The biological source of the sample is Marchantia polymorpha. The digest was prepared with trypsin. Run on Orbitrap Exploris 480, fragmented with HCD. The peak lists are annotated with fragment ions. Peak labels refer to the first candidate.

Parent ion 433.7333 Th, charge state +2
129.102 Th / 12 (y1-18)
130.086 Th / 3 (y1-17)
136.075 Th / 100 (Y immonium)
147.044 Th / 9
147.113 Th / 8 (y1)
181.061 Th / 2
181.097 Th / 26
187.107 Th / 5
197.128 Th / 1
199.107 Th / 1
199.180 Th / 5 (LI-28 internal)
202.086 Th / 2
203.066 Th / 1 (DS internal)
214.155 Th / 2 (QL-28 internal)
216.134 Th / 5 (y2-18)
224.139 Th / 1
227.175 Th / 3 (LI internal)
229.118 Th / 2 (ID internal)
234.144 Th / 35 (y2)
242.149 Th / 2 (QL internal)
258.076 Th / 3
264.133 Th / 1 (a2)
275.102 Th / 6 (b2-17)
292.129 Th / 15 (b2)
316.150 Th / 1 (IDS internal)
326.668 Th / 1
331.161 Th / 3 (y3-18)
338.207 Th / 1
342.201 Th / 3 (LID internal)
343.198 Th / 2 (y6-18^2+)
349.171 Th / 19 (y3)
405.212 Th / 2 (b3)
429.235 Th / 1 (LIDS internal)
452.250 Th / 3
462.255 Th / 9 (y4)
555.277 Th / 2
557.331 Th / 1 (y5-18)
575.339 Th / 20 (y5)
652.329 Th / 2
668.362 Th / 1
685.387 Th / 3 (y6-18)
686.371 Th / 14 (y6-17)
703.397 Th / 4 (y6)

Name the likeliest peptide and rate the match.
YQLIDSK (95%)

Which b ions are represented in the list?
b2 and b3.

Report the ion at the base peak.
m/z 136.075 corresponds to Y immonium, i.e. the immonium ion of tyrosine.